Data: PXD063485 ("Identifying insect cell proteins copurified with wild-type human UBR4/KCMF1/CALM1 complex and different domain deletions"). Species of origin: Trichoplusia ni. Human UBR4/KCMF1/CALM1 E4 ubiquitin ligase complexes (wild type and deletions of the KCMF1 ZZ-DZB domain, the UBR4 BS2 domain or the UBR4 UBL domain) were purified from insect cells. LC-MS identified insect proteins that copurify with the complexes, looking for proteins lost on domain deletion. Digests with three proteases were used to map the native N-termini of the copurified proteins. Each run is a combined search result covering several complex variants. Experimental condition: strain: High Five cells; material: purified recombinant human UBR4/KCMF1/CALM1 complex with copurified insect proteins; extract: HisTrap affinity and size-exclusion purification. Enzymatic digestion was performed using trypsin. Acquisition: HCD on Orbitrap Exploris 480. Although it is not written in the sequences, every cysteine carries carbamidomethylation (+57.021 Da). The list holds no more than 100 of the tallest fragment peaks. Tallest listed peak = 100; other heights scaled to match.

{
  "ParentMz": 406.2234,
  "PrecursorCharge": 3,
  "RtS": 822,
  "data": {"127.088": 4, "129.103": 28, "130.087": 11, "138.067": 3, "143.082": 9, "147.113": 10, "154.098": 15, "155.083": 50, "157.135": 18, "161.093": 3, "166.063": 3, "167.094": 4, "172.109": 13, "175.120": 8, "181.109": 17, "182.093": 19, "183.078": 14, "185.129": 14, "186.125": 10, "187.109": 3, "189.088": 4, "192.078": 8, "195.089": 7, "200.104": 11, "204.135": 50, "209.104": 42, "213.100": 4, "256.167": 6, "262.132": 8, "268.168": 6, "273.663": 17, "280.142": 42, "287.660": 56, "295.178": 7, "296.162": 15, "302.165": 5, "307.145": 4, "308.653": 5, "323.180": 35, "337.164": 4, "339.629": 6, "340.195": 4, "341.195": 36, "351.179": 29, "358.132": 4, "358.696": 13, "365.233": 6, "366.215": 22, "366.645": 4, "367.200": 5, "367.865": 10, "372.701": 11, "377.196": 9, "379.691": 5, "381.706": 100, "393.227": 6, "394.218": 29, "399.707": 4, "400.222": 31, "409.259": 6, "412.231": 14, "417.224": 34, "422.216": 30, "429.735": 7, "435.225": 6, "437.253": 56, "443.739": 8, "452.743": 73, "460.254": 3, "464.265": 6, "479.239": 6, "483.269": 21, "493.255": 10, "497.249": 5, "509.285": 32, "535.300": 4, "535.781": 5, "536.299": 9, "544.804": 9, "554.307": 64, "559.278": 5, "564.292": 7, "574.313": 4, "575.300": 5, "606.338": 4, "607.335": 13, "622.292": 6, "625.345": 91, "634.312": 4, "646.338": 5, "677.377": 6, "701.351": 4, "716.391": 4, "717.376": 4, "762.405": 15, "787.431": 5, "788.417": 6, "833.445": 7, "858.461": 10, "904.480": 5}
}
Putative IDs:
  QALAAHAAAAHGK [99%]
Chemical formula: C52H85N19O15
Mass error: +0.9 ppm
Share of listed intensity explained: 77%
Bond coverage: 12 of 12
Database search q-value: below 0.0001
Observed mass: 1215.648 Da
Order not fixed by the main ion series: none
Assigned peaks: 147.113 -> y1 | 204.135 -> y2 | 341.195 -> y3 | 412.231 -> y4 | 483.269 -> y5 | 554.307 -> y6 | 625.345 -> y7 | 762.405 -> y8 | 381.706 -> y8^2+ | 833.445 -> y9 | 417.224 -> y9^2+ | 904.480 -> y10 | 452.743 -> y10^2+ | 302.165 -> y10^3+ | 509.285 -> y11^2+ | 544.804 -> y12^2+ | 200.104 -> b2 | 535.781 -> b12^2+ | 129.103 -> y1-H2O | 130.087 -> y1-NH3 | 186.125 -> y2-H2O | 187.109 -> y2-NH3 | 182.093 -> b2-H2O | 183.078 -> b2-NH3 | 295.178 -> b3-H2O | 296.162 -> b3-NH3 | 366.215 -> b4-H2O | 367.200 -> b4-NH3 | 437.253 -> b5-H2O | 574.313 -> b6-H2O | 575.300 -> b6-NH3 | 287.660 -> b6-H2O^2+ | 646.338 -> b7-NH3 | 323.180 -> b7-H2O^2+ | 716.391 -> b8-H2O | 717.376 -> b8-NH3 | 358.696 -> b8-H2O^2+ | 787.431 -> b9-H2O | 788.417 -> b9-NH3 | 394.218 -> b9-H2O^2+ | 858.461 -> b10-H2O | 429.735 -> b10-H2O^2+ | 172.109 -> a2 | 400.222 -> precursor-H2O^3+ | 143.082 -> int. AA | 157.135 -> int. AL-CO | 167.094 -> int. HG-CO | 181.109 -> int. AH-CO | 185.129 -> int. AL | 195.089 -> int. HG | 209.104 -> int. AH | 256.167 -> int. ALA | 280.142 -> int. AAH | 337.164 -> int. AAHG | 351.179 -> int. AAHA | 393.227 -> int. LAAH